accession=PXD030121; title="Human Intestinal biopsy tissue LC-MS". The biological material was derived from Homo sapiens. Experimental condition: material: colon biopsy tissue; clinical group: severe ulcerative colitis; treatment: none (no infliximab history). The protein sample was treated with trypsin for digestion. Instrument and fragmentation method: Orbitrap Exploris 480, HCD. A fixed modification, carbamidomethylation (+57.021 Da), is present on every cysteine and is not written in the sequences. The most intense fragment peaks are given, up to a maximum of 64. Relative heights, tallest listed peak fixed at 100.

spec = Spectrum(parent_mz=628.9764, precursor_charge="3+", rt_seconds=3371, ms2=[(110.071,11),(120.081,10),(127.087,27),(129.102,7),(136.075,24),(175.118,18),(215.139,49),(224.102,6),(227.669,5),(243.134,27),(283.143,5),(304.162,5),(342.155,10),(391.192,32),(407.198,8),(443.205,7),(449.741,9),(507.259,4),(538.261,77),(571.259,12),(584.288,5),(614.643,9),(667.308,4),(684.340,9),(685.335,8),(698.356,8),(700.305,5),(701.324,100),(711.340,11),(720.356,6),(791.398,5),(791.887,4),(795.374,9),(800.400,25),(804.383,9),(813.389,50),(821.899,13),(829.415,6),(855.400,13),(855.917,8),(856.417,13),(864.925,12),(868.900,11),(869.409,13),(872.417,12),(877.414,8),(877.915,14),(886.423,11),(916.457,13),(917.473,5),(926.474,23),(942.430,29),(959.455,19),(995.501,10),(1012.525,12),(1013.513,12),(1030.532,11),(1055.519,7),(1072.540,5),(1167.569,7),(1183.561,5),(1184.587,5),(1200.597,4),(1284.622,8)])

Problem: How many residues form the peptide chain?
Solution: Residue count: 15.

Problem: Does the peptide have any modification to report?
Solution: Reportable modification: yes; carbamylation on K10.

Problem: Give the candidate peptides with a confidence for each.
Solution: LEGFHTQISK[+43.0058]YFSER
Posterior probability: 90%

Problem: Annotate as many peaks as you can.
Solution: y5 = 701.324, y4 = 538.261, b7 = 813.389, a2 = 215.139, y3 = 391.192, y7-NH3 = 942.430, b2 = 243.134, Y immonium = 136.075, b8 = 926.474, y7 = 959.455, y1 = 175.118, y14-NH3++ = 877.915, y6-NH3 = 855.400, y13++ = 821.899, b14++ 13C = 856.417, b9 = 1013.513, y6 = 872.417, H immonium = 110.071, y11-NH3++ = 711.340, y14++ = 886.423, y5-H2O++ = 342.155, F immonium = 120.081, b9-H2O = 995.501, b7-H2O = 795.374, y14-H2O++ = 877.414, b6 = 685.335, b14++ = 855.917, b7++ = 407.198, y10-NH3 = 1284.622, int GFHT = 443.205, b10-NH3 = 1167.569, y8-NH3 = 1055.519, y9-NH3 = 1183.561, b5 = 584.288, y8 = 1072.540, b13++ = 791.398, y2 = 304.162, y9 = 1200.597, b9++ = 507.259